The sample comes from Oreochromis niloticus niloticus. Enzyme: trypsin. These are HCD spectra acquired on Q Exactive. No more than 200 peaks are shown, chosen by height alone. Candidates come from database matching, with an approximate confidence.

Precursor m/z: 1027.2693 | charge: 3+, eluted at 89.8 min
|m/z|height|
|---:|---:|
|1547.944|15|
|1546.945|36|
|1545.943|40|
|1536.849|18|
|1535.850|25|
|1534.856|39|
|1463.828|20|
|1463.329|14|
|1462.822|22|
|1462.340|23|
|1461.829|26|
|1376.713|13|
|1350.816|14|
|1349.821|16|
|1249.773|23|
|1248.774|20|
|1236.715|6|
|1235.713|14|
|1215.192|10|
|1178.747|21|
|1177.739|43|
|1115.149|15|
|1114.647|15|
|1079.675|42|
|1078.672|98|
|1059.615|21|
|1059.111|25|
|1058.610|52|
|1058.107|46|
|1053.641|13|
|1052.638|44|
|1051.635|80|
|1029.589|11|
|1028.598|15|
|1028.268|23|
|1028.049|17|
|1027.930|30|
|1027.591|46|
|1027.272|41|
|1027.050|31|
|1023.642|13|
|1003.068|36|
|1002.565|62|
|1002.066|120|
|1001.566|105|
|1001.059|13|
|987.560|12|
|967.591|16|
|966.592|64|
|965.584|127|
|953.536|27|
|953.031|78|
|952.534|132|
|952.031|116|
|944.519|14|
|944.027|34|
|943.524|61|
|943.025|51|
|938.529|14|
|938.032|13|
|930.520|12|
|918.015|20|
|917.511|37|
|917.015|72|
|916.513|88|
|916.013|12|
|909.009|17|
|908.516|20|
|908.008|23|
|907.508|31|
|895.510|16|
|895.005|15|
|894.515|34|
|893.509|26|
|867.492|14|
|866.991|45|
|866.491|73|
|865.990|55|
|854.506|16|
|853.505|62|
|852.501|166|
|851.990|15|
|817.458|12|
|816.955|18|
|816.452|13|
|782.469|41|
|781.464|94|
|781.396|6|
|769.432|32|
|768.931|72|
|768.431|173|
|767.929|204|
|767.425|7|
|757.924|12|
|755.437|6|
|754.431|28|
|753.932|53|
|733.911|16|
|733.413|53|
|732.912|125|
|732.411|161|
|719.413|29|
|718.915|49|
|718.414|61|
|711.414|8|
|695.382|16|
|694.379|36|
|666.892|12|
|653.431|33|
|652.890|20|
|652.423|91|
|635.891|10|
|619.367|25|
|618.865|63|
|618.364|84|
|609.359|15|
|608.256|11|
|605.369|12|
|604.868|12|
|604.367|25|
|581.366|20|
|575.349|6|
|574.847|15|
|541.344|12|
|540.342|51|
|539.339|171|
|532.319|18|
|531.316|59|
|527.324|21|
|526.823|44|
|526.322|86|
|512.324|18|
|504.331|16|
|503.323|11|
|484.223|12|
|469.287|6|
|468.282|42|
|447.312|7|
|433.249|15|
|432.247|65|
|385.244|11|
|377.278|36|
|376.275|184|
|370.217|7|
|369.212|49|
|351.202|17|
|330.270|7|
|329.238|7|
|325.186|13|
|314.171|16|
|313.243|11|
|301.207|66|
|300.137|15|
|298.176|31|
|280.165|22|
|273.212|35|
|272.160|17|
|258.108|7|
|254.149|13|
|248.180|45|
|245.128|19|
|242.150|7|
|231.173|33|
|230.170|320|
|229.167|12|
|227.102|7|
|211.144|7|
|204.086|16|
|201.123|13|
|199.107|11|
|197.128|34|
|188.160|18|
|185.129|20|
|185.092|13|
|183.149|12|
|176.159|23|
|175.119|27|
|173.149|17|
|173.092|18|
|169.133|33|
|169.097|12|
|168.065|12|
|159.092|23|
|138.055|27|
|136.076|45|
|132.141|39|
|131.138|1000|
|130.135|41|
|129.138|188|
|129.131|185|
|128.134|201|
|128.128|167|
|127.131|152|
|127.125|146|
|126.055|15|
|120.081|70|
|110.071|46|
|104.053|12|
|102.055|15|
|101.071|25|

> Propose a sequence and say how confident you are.
[TMT6plex]-AMVYK[TMT6plex]PSPMAPVTAVILAEIYK[TMT6plex], near certain

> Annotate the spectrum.
102.055: immonium E
104.053: immonium M
127.125: tag reporter
127.131: tag reporter
128.128: tag reporter
128.134: tag reporter
129.131: tag reporter
129.138: tag reporter
130.135: tag reporter
131.138: tag reporter
132.141: tag reporter M+1
136.076: immonium Y
169.097: internal AP
169.133: internal PV-CO
173.092: internal TA
185.092: internal PS
185.129: internal LA
197.128: internal PV
201.123: internal VT
230.170: intact tag
231.173: intact tag M+1
254.149: internal VTA-H2O
272.160: internal VTA
273.212: a1
280.165: internal PVT-H2O
298.176: internal PVT
300.137: internal PMA
301.207: b1
314.171: internal LAE
369.212: internal APVT
370.217: internal APVT M+1
376.275: y1
377.278: y1 M+1
385.244: internal TAVI
432.247: b2
433.249: b2 M+1
468.282: internal PVTAV
469.287: internal PVTAV M+1
484.223: internal PSPMA
503.323: a3
526.322: b5^2
526.823: b5^2 M+1
527.324: b5^2 M+2
531.316: b3
532.319: b3 M+1
539.339: y2
540.342: y2 M+1
541.344: y2 M+2
574.847: b6^2
575.349: b6^2 M+1
581.366: internal PVTAVI
609.359: b7-H2O^2
618.364: b7^2
618.865: b7^2 M+1
619.367: b7^2 M+2
652.423: y3
653.431: y3 M+1
666.892: b8^2
694.379: b4
695.382: b4 M+1
732.411: b9^2
732.912: b9^2 M+1
733.413: b9^2 M+2
733.911: b9^2 M+3
767.929: b10^2
768.431: b10^2 M+1
768.931: b10^2 M+2
769.432: b10^2 M+3
781.464: y4
782.469: y4 M+1
816.452: b11^2
816.955: b11^2 M+1
817.458: b11^2 M+2
852.501: y5
853.505: y5 M+1
854.506: y5 M+2
865.990: b12^2
866.491: b12^2 M+1
866.991: b12^2 M+2
867.492: b12^2 M+3
907.508: b13-H2O^2
908.008: b13-H2O^2 M+1
908.516: b13-H2O^2 M+2
916.513: b13^2
917.015: b13^2 M+1
917.511: b13^2 M+2
918.015: b13^2 M+3
943.025: b14-H2O^2
943.524: b14-H2O^2 M+1
944.027: b14-H2O^2 M+2
952.031: b14^2
952.534: b14^2 M+1
953.031: b14^2 M+2
953.536: b14^2 M+3
965.584: y6
966.592: y6 M+1
967.591: y6 M+2
1001.566: b15^2
1002.066: b15^2 M+1
1002.565: b15^2 M+2
1003.068: b15^2 M+3
1023.642: a5
1027.272: precursor^3
1051.635: b5
1052.638: b5 M+1
1053.641: b5 M+2
1058.107: b16^2
1058.610: b16^2 M+1
1059.111: b16^2 M+2
1059.615: b16^2 M+3
1078.672: y7
1079.675: y7 M+1
1114.647: b17^2
1115.149: b17^2 M+1
1177.739: y8
1178.747: y8 M+1
1235.713: b7
1236.715: b7 M+1
1248.774: y9
1249.773: y9 M+1
1349.821: y10
1350.816: y10 M+1
1534.856: b10
1535.850: b10 M+1
1536.849: b10 M+2
1545.943: y12
1546.945: y12 M+1
1547.944: y12 M+2

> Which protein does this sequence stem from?
Aldehyde dehydrogenase 9 family, member A1a, tandem duplicate 2 (ALDH9A1, A0A669CND6), residues 187 to 208.